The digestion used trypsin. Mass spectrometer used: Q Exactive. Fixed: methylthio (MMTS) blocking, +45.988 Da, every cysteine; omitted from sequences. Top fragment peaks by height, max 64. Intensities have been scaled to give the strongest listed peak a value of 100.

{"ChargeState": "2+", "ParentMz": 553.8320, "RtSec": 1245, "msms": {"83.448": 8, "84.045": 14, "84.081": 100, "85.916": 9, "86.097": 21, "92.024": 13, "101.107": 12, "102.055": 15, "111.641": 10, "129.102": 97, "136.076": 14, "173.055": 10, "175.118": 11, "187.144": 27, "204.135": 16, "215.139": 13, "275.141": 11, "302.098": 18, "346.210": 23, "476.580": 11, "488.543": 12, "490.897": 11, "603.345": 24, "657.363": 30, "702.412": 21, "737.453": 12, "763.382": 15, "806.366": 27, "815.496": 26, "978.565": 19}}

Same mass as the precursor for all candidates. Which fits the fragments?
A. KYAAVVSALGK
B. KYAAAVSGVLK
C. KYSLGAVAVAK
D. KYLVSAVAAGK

Candidate D.

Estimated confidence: 99%
Assigned peaks: imm K-NH3 at 84.081; imm L/I at 86.097; a1 at 101.107; y1-H2O at 129.102; imm Y at 136.076; y2 at 204.135; b2-NH3 at 275.141; y4 at 346.210; y7 at 603.345; y8 at 702.412; y9 at 815.496; y10 at 978.565